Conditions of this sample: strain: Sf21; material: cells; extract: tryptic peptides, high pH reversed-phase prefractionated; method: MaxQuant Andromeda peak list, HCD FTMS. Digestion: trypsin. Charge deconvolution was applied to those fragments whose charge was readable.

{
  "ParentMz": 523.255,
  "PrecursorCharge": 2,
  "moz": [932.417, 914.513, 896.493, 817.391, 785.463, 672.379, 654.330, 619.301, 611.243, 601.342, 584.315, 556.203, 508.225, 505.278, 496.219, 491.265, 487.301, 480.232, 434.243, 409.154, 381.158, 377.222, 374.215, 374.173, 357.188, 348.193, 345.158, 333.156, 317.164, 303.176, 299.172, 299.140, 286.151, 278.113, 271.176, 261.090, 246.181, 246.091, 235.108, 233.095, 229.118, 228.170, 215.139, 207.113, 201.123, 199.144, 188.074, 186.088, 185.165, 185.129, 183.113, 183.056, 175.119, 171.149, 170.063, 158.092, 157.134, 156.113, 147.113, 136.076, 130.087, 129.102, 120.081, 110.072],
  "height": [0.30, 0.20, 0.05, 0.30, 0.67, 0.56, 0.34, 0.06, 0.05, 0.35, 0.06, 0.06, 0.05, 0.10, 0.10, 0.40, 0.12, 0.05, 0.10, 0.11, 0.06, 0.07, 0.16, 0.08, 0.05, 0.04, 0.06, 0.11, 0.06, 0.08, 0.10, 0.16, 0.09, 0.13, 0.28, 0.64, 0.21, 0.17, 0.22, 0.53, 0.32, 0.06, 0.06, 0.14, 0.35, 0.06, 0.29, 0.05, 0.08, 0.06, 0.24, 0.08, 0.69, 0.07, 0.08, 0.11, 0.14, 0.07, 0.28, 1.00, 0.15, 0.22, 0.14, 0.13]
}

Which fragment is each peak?
147.113 (y_1 +K), 246.181 (y_2 +V), 377.222 (y_3 +M), 434.243 (y_4 +G), 491.265 (y_5 +G), 654.330 (y_6 +Y), 817.391 (y_7 +Y), 932.417 (y_8 +D), 229.118 (b_2 +ID), 129.102 (y_1-H2O), 130.087 (y_1-NH3), 228.170 (y_2-H2O), 374.173 (b_3-H2O), 201.123 (a_2), 246.091 (int. GGM), 278.113 (int. YGG), 345.158 (int. GGMV), 409.154 (int. YGGM), 136.076 (immonium Y)

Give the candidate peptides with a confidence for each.
IDYYGGMVK
Assignment confidence: secure

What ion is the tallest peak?
m/z 136.076 is due to immonium Y, that is, the immonium ion of tyrosine.

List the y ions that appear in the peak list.
y1, y2, y3, y4, y5, y6, y7 and y8.